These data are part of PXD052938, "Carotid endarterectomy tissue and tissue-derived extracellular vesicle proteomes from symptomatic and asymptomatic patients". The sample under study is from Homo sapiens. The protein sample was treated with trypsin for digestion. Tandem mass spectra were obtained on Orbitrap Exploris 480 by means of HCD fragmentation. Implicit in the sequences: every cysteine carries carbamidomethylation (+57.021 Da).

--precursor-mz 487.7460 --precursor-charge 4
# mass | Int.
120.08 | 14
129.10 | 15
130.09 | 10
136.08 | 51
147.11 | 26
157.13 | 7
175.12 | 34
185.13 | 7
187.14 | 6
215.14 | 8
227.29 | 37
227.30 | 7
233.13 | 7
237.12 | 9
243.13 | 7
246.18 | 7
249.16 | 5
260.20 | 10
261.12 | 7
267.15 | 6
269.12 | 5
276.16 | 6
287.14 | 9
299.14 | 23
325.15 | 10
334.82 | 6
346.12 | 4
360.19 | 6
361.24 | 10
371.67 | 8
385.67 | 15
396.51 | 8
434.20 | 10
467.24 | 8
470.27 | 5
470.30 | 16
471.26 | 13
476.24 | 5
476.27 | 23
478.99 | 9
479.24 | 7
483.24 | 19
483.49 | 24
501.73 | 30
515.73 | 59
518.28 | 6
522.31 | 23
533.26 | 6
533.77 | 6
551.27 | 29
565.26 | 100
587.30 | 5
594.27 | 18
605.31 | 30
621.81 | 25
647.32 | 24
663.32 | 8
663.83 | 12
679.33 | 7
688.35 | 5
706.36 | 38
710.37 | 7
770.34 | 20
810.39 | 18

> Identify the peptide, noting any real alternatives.
NM[+15.9949]RSQHPYVLTEDTLK (confidence 0.99)

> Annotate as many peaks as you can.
{"129.10": "y1-H2O", "130.09": "y1-NH3", "136.08": "imm. Y", "147.11": "y1", "187.14": "internal LT-CO", "215.14": "internal LT", "233.13": "internal PY-CO", "260.20": "y2", "261.12": "internal PY", "346.12": "internal TED", "360.19": "internal PYV", "361.24": "y3", "385.67": "b6++", "434.20": "b7++", "476.27": "y4", "483.24": "parent-H2O++++", "483.49": "parent-NH3++++", "515.73": "b8++", "565.26": "b9++", "587.30": "y5-H2O", "605.31": "y5", "621.81": "b10++", "663.32": "b11-H2O++", "663.83": "b11-H2O++ M+1", "688.35": "y6-H2O", "706.36": "y6", "770.34": "b6"}